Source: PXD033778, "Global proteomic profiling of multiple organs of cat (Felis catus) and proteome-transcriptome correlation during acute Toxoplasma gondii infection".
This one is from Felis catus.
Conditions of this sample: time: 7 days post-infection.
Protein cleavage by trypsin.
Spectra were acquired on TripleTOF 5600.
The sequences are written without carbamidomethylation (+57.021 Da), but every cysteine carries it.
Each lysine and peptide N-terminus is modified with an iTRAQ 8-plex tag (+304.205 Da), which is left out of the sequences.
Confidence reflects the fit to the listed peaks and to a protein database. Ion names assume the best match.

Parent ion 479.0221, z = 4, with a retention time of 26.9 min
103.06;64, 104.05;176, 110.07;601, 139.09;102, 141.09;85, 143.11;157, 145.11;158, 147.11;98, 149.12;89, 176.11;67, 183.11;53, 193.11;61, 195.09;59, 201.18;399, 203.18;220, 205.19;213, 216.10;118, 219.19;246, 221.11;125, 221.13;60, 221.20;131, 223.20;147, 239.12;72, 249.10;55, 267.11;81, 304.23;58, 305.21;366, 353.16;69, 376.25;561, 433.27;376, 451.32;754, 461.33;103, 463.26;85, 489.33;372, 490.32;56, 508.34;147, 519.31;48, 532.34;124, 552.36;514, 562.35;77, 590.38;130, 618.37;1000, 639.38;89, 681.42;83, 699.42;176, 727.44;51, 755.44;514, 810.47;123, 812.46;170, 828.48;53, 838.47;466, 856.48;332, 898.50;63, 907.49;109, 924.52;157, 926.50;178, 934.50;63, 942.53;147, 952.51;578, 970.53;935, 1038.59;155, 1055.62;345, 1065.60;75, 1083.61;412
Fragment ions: 451.32 y1 +K; 552.36 y2 +T; 699.42 y3 +F; 376.25 b1 +A; 489.33 b2 +L; 618.37 b3 +E; 755.44 b4 +H; 856.48 b5 +T; 970.53 b6 +N; 1083.61 b7 +I; 681.42 y3-H2O; 812.46 y4-H2O; 838.47 b5-H2O; 952.51 b6-H2O; 1065.60 b7-H2O; 461.33 a2; 590.38 a3; 727.44 a4; 942.53 a6; 1055.62 a7; 216.10 int. TN; 353.16 int. HTN; 104.05 immonium M; 110.07 immonium H; 305.21 tag ion
Ranked matches:
- ALEHTNIMFTK (0.99)
Calculated monoisotopic mass: 1912.0702 Da
Precursor mass error: -5.7 ppm
Intensity explained: 66%
Bonds covered: 10 of 10
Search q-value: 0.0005
Organism: Felis catus
Observed mass: 1912.059 Da
Order taken from the database: none